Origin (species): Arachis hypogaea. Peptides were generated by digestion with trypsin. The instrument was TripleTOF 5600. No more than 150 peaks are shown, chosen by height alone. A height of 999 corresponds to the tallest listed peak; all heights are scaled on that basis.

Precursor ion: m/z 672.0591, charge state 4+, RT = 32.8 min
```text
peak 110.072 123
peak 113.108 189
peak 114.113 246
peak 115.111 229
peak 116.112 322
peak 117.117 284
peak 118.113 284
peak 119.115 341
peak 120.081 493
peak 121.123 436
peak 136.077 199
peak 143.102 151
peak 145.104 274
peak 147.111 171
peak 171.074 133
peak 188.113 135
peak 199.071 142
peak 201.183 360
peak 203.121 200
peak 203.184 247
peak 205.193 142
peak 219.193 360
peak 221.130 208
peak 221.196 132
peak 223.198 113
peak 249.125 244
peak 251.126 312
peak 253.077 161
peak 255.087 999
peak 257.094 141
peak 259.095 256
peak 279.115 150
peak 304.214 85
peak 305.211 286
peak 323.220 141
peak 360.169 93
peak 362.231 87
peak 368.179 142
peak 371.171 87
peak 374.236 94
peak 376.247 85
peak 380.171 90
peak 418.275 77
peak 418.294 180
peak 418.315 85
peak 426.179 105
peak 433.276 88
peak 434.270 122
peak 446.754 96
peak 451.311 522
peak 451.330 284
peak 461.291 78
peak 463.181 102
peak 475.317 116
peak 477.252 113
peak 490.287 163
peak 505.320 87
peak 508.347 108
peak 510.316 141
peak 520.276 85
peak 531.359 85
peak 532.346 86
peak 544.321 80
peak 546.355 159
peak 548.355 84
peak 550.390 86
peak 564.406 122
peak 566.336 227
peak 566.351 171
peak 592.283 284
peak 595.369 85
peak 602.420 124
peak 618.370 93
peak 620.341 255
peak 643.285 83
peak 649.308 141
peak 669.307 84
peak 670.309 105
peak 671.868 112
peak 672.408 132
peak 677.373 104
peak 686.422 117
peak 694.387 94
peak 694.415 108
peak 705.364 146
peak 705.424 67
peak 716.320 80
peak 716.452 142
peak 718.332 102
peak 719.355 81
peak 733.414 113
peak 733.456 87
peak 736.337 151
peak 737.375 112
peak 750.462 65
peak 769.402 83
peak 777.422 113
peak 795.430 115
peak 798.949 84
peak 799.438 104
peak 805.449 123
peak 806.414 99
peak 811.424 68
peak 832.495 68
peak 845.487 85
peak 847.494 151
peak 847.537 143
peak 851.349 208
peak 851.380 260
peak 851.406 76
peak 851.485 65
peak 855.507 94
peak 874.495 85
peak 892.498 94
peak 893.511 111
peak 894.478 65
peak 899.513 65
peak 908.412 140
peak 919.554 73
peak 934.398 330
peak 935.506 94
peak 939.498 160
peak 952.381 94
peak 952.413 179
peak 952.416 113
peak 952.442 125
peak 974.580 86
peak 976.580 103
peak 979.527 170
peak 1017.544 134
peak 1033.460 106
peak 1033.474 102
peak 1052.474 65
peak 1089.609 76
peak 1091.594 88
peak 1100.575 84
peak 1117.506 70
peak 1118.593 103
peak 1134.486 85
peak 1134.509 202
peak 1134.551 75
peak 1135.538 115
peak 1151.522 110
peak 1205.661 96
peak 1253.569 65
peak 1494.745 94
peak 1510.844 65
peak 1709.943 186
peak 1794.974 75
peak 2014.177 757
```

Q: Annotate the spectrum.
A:
451.311	y1 +K(+304.21)
566.351	y2 +D
694.415	y3 +Q
892.498	y5 +PT
446.754	y5++
979.527	y6 +S
362.231	b1 +(+304.21)-G
477.252	b2 +D
592.283	b3 +D
649.308	b4 +G
736.337	b5 +S
851.380	b6 +D
952.416	b7 +T
677.373	y3-NH3
777.422	y4-H2O
874.495	y5-H2O
718.332	b5-H2O
934.398	b7-H2O
1033.474	b8-H2O
1134.509	b9-H2O
305.211	cleaved tag
113.108	reporter
114.113	reporter
115.111	reporter
116.112	reporter
117.117	reporter
118.113	reporter
119.115	reporter

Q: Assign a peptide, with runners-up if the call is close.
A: (+304.21)-GDDGSDTVTFMFESPTQDK(+304.21)
ID confidence: almost certain, 99%

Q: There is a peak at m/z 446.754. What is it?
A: For m/z 446.754, the assignment is y5++: the last 5 residues (PTQDK), charge 2+.

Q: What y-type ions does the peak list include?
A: y1, y2, y3, y5 and y6.

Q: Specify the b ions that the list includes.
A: b1, b2, b3, b4, b5, b6 and b7.

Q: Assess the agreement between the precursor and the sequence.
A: Calculation gives m/z 672.0757, hence an error of -24.7 ppm.